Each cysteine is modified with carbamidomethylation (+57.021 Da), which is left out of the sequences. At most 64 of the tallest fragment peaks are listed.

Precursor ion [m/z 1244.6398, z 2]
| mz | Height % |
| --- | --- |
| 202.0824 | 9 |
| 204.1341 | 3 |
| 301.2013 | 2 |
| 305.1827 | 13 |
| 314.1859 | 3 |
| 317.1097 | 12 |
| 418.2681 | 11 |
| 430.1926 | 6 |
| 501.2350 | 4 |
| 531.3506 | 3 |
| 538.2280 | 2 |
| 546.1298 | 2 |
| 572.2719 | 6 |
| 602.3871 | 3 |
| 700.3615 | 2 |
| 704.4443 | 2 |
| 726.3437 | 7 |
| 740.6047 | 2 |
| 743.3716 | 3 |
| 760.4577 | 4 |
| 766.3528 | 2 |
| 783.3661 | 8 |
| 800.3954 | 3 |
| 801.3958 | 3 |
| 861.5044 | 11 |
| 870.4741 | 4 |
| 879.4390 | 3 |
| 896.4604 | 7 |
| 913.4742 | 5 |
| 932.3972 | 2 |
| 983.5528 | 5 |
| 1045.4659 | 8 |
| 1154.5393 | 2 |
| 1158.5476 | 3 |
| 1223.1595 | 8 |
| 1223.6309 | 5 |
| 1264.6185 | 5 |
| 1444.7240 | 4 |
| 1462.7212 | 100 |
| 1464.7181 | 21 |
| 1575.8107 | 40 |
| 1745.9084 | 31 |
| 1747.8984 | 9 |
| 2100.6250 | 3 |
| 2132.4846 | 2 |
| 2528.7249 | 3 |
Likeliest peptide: NSDIAAK(+43.01)GILPTCQDTGTAIITGK
ID confidence: 0.90
Other possibilities: nothing close
Modifications: carbamylation on K7 | Elemental formula: C104H178N30O38S | Intensity explained: 75% | Residues whose order the peaks leave open: N1-S2, P11-T12, C13-D15, G17-T18, G23-K24
Fragment assignments:
1462.7212 → y14
1575.8107 → y15
1745.9084 → y17
305.1827 → y3
317.1097 → b3
861.5044 → y9
418.2681 → y4
202.0824 → b2
783.3661 → b8-NH3
726.3437 → b7-NH3
572.2719 → b6
430.1926 → b4
913.4742 → b9
1264.6185 → y12
501.2350 → b5
1444.7240 → y14-H2O
760.4577 → y8
204.1341 → y2
743.3716 → b7
531.3506 → y5
602.3871 → y6
801.3958 → b8 iso1
800.3954 → b8

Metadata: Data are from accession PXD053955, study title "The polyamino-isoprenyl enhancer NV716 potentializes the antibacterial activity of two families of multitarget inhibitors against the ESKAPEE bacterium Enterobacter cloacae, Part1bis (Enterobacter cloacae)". The sample originates from Enterobacter cloacae. Sample conditions: strain: ATCC 23355; material: cell lysate; extract: streptavidin enrichment of click-labelled proteins. The proteins underwent trypsin digestion. These spectra were measured on Q Exactive Plus. Where isotope peaks gave a fragment's charge, it was converted to its singly charged m/z.